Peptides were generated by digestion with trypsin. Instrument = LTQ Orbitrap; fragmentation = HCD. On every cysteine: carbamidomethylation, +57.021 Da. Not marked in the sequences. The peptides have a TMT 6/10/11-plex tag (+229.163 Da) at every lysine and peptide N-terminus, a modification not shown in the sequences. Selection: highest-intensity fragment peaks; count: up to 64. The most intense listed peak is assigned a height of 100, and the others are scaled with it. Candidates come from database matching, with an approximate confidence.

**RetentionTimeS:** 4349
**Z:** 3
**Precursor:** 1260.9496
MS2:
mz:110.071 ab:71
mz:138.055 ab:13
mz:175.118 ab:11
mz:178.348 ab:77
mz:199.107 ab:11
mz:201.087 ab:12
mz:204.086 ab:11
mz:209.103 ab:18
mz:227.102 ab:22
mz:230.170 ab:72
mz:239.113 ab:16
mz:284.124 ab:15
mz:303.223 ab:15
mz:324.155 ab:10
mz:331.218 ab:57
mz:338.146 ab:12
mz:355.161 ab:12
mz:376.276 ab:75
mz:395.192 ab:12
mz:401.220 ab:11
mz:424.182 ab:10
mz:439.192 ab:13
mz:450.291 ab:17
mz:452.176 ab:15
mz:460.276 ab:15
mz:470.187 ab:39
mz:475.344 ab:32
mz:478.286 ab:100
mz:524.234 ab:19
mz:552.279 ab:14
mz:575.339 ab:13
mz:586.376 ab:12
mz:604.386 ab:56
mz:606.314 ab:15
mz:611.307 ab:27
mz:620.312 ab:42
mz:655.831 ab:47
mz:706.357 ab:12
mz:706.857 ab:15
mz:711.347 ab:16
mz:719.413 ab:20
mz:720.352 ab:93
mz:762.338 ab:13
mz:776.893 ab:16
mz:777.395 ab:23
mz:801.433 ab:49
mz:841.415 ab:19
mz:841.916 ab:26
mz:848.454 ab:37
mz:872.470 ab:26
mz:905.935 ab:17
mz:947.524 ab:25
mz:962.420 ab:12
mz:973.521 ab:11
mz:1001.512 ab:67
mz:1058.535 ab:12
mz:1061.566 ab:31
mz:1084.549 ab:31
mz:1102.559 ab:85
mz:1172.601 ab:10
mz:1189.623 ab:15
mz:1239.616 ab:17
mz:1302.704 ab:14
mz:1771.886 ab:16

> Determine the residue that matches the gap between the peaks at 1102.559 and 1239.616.
They sit 137.057 apart, and that matches histidine (H) (residue mass 137.059).

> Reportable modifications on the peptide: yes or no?
Nope.

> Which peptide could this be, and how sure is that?
TFPPEAETHAELEEQAPEGADIQNVEDEVK, probability 0.99

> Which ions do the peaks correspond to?
* 110.07 = imm(H)
* 199.11 = internal-PE-28
* 201.09 = internal-EA
* 209.10 = internal-HA
* 227.10 = internal-PE
* 230.17 = tag ion
* 239.11 = internal-TH
* 284.12 = internal-PEG
* 303.22 = a1
* 324.16 = internal-PPE
* 331.22 = b1
* 338.15 = internal-HAE
* 355.16 = internal-APEG
* 376.28 = y1
* 395.19 = internal-PPEA
* 439.19 = internal-AETH
* 450.29 = a2
* 460.28 = b2-18
* 470.19 = internal-PEGAD
* 475.34 = y2
* 478.29 = b2
* 524.23 = internal-PPEAE
* 575.34 = b3
* 586.38 = y3-18
* 604.39 = y3
* 611.31 = b9-18(2+)
* 620.31 = b9(2+)
* 655.83 = b10(2+)
* 711.35 = b11-18(2+)
* 719.41 = y4
* 720.35 = b11(2+)
* 776.89 = b12(2+)
* 777.40 = b12(2+) M+1
* 801.43 = b5
* 841.42 = b13(2+)
* 841.92 = b13(2+) M+1
* 848.45 = y5
* 872.47 = b6
* 905.94 = b14(2+)
* 947.52 = y6
* 973.52 = a7
* 1001.51 = b7
* 1061.57 = y7
* 1084.55 = b8-18
* 1102.56 = b8
* 1172.60 = y8-17
* 1189.62 = y8
* 1239.62 = b9
* 1302.70 = y9
* 1771.89 = y14